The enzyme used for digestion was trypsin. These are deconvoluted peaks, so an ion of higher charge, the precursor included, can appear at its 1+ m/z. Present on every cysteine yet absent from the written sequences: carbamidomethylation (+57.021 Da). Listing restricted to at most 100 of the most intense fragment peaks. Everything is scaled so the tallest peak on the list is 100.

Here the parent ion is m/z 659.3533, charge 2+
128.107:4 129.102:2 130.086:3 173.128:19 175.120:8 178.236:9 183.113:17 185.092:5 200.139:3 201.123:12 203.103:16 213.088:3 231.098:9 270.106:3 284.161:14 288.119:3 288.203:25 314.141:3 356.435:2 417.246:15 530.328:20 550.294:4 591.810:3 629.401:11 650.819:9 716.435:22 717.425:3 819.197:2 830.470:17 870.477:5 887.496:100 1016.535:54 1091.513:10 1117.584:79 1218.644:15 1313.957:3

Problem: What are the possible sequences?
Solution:
1. VTTEGNSVIEIR	99%

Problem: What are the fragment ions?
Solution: 887.496 -> y8, 1117.584 -> y10, 1016.535 -> y9, 288.203 -> y2, 716.435 -> y6, 530.328 -> y4, 173.128 -> a2, 183.113 -> b2-H2O, 830.470 -> y7, 203.103 -> internal TT, 1218.644 -> y11, 417.246 -> y3, 284.161 -> b3-H2O, 201.123 -> b2, 629.401 -> y5, 231.098 -> internal TE, 175.120 -> y1, 185.092 -> internal TT-H2O, 870.477 -> y8-NH3, 550.294 -> y10-H2O++, 213.088 -> internal TE-H2O, 288.119 -> internal TEG

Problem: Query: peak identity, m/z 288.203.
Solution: The ion at m/z 288.203 is y2, corresponding to the last 2 residues (IR), charge 1+.

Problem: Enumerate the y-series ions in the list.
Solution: y1, y2, y3, y4, y5, y6, y7, y8, y9, y10 and y11.

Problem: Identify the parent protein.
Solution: Large ribosomal subunit protein uL6 (RpL9, Q963B7, Spodoptera frugiperda), residues 102 to 113; it is shared, with other genes numbering 1.